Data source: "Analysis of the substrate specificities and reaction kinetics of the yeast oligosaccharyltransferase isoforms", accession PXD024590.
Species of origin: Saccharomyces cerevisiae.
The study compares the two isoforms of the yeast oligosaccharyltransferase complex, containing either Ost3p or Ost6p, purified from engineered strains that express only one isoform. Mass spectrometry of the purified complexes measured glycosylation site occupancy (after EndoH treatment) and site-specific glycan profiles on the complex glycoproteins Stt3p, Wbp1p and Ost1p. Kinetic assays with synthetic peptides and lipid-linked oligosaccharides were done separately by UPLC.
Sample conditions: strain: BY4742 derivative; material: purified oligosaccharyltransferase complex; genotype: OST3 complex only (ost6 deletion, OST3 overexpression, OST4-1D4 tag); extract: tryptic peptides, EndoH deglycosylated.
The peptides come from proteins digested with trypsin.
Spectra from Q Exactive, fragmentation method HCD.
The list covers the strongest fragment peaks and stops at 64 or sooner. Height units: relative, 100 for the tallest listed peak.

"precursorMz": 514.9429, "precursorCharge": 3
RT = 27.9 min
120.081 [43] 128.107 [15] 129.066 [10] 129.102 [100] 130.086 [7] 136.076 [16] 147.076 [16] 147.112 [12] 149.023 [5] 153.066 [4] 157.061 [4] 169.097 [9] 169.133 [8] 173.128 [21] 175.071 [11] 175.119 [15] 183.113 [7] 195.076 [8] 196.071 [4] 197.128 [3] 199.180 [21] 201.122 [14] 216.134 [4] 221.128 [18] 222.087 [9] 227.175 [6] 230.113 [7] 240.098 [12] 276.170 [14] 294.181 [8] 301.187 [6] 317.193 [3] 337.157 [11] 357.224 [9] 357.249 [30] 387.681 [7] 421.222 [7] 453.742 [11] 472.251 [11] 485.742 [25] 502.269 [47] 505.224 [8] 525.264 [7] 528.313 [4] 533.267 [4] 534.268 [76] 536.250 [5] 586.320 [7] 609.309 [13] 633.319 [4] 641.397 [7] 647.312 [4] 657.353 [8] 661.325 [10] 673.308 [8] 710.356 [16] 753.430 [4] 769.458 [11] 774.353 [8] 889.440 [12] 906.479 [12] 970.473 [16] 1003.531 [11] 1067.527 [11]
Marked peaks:
Imm-F	120.081
a2+	173.128
y1+	175.119
b2-H2O+	183.113
b2+	201.122
internal-PPV	294.181
y5++	337.157
y3-CH4SO+	357.224
y6++	387.681
y3+	421.222
y8-CH4SO++	453.742
y4-CH4SO+	472.251
y8++	485.742
y9-CH4SO++	502.269
y9-H2O++	525.264
y9++	534.268
y4+	536.250
y5-CH4SO+	609.309
internal-PPVTHD	647.312
y5+	673.308
y6-CH4SO+	710.356
b7+	769.458
y6+	774.353
y8-CH4SO+	906.479
y8+	970.473
y9-CH4SO+	1003.531
y9+	1067.527
Candidate: VTFKPPVTHDM(+15.99)VR
Posterior probability: 99%
Modified residues: oxidation on M11
Elemental formula: C69H111N19O19S
Share of listed intensity explained: 50%
Backbone bonds with an ion: 8 of 12
Protein: Phosphatidylethanolamine N-methyltransferase (CHO2, P05374)
Position in protein: 33-45
Residues the ladder does not order: V1-T2, F3-K4, P6-V7, M11-V12